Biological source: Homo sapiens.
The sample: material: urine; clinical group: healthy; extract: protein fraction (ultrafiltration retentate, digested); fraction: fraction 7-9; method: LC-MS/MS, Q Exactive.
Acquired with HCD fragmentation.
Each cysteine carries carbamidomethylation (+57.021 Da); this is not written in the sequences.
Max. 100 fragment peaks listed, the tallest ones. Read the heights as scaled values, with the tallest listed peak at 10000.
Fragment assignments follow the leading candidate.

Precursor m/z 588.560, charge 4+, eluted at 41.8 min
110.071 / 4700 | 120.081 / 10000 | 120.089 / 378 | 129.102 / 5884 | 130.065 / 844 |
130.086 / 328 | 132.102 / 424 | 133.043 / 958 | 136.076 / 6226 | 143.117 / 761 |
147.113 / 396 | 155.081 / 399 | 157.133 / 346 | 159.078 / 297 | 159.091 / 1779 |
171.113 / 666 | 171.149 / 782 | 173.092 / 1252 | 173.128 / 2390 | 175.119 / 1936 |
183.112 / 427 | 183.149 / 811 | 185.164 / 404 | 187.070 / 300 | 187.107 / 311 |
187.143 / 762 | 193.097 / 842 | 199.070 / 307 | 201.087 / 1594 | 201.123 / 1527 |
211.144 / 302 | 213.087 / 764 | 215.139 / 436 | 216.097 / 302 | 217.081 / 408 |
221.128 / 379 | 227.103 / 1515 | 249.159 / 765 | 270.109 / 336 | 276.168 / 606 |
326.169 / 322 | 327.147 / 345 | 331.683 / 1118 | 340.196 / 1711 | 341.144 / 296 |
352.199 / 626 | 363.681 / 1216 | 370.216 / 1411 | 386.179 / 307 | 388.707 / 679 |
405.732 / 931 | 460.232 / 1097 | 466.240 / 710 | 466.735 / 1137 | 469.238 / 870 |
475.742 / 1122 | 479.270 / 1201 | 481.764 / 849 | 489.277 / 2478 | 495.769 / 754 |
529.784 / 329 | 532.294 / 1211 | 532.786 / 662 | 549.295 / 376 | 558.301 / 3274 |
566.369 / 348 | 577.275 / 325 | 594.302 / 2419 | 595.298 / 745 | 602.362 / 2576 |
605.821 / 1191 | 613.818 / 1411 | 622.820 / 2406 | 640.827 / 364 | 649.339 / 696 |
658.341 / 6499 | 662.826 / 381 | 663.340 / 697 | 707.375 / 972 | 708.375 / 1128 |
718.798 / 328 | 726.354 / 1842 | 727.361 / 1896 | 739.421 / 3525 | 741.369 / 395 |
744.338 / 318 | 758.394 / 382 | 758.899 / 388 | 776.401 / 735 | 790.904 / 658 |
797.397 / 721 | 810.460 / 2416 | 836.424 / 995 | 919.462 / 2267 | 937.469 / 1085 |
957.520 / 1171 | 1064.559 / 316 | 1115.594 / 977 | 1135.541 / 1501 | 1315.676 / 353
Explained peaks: 120.08 imm F, 658.34 y12++, 110.07 imm H, 739.42 y6+, 558.30 y10++, 602.36 y5+, 489.28 y4+, 594.30 b5+, 810.46 y7+, 622.82 y11++, 173.13 internal TV-CO, 919.46 b8-H2O+, 175.12 y1+, 201.09 internal AE, 201.12 internal TV, 370.22 y6++, 613.82 y11-H2O++, 173.09 internal AE-CO, 479.27 y8++, 957.52 y8+, 460.23 b8-H2O++, 937.47 b8+, 836.42 b7+, 1115.59 y10+, 707.38 b6+, 405.73 y7++, 469.24 b8++, 187.14 a2+, 143.12 internal VA-CO, 466.24 b4+, 649.34 y12-H2O++, 171.11 internal VA, 352.20 b3+, 215.14 b2+, 183.11 internal TV-H2O, 758.90 y14++ M+1, 758.39 y14++, 549.30 y10-H2O++, 1315.68 y12+, 529.78 y9++, 577.28 b5-NH3+, 187.07 internal EG, 159.08 internal GT
Best hit: LTHNQLETVAEGTFAHLSNLR 99%
Mods: none; Elemental formula: C102H163N31O33; Neutral mass: 2350.211 Da; Order taken from the database: L1-T2, S18-L20